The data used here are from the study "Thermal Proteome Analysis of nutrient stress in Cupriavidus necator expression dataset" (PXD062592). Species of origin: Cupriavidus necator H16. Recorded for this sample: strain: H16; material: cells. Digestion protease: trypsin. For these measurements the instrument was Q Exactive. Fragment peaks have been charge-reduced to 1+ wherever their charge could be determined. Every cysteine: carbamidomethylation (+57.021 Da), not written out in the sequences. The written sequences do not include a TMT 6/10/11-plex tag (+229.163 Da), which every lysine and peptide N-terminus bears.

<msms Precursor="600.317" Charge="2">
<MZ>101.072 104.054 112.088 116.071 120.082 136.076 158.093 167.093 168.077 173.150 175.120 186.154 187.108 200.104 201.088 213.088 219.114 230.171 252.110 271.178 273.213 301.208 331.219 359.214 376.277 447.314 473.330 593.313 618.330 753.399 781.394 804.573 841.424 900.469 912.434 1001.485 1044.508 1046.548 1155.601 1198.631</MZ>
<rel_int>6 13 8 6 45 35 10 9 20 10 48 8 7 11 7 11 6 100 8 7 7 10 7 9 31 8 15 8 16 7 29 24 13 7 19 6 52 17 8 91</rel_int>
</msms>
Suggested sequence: ETGTYMIR
Estimated probability: 0.99
PTMs: only the fixed ones
Chemical formula: C49[13C]4H87N12[15N]O16S
Intensity explained: 42%
Backbone bonds with an ion: 5 of 7
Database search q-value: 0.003
Peptide ends: one end was not made by the enzyme
Residues the ladder does not order: T2-T4
Fragment assignments: 104.054 = imm M, 112.088 = imm R-NH3, 136.076 = imm Y, 158.093 = y1-NH3, 175.120 = y1, 230.171 = intact tag, 271.178 = y2-NH3, 331.219 = a1, 359.214 = b1, 618.330 = b4, 753.399 = a5, 781.394 = b5, 841.424 = y7, 912.434 = b6